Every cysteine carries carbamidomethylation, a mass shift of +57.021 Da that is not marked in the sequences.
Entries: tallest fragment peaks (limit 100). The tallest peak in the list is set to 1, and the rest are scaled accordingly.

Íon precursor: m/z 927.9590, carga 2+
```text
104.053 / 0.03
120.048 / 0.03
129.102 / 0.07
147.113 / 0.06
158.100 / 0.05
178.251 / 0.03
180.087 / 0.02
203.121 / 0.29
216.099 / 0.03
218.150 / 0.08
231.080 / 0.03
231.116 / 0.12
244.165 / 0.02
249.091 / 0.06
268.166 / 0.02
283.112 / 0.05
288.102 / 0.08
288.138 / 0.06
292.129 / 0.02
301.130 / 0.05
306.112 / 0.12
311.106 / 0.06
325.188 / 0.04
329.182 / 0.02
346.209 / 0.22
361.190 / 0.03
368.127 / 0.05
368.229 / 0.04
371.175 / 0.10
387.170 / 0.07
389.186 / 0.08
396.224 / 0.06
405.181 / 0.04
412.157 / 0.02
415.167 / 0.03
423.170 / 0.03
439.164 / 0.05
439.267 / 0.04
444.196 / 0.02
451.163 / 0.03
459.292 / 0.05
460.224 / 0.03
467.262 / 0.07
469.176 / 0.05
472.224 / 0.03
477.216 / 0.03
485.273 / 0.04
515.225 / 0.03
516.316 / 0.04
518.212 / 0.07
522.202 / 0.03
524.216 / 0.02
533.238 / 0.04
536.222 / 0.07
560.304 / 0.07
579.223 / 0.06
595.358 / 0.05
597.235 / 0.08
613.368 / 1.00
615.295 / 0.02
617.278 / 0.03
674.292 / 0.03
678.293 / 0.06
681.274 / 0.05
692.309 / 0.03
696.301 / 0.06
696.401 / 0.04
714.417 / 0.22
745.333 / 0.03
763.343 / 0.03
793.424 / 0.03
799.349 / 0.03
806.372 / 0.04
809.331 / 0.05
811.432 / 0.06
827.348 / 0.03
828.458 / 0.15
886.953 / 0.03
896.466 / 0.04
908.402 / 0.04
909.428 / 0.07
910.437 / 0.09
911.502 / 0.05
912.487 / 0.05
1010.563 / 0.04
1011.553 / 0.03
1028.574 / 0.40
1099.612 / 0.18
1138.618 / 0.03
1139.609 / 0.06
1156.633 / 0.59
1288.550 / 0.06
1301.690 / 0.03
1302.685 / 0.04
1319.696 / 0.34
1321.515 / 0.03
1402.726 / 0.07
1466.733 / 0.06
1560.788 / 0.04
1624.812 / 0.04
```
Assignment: MVGTM[Oxidation]YGAVTNTPGLGAAK
Assignment confidence: firm
Next best: none
PTMs: oxidation on M5
Molecular formula: C79H131N21O26S2
Precursor error: +1.0 ppm
Intensity explained: 79%
Bond coverage: 15 of 18
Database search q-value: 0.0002
Measured neutral mass: 1853.903 Da
Order not fixed by the main ion series: M1-V2, V9-T10, G16-A17
Assigned peaks: 147.113 = y1; 218.150 = y2; 346.209 = y4; 459.292 = y5; 516.316 = y6; 613.368 = y7; 714.417 = y8; 828.458 = y9; 1028.574 = y11; 1099.612 = y12; 1156.633 = y13; 1319.696 = y14; 1466.733 = y15; 1624.812 = y17; 231.116 = b2; 288.138 = b3; 389.186 = b4; 536.222 = b5; 827.348 = b8; 129.102 = y1-H2O; 329.182 = y4-NH3; 696.401 = y8-H2O; 811.432 = y9-NH3; 911.502 = y10-H2O; 912.487 = y10-NH3; 1010.563 = y11-H2O; 1011.553 = y11-NH3; 1138.618 = y13-H2O; 1139.609 = y13-NH3; 1301.690 = y14-H2O; 1402.726 = y15-CH4SO; 371.175 = b4-H2O; 472.224 = b5-CH4SO; 518.212 = b5-H2O; 681.274 = b6-H2O; 692.309 = b7-CH4SO; 763.343 = b8-CH4SO; 809.331 = b8-H2O; 908.402 = b9-H2O; 203.121 = a2; 361.190 = a4; 799.349 = a8; 216.099 = internal TN; 231.080 = internal TM[Oxidation]-H2O; 249.091 = internal TM[Oxidation]; 268.166 = internal PGL; 283.112 = internal M[Oxidation]Y-CO; 288.102 = internal GTM[Oxidation]-H2O; 292.129 = internal YGA; 306.112 = internal GTM[Oxidation]; 311.106 = internal M[Oxidation]Y; 325.188 = internal PGLG; 368.127 = internal M[Oxidation]YG; 396.224 = internal PGLGA; 405.181 = internal VGTM[Oxidation]; 412.157 = internal TM[Oxidation]Y; 439.164 = internal M[Oxidation]YGA; 467.262 = internal PGLGAA; 469.176 = internal GTM[Oxidation]Y; 104.053 = imm. M; 1302.685 = y14-H2O iso1

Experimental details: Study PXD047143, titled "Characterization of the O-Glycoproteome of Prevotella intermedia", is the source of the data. Sampled organism(s): Prevotella intermedia ATCC 25611 = DSM 20706. The proteins underwent trypsin digestion. Which instrument? Orbitrap Fusion Lumos.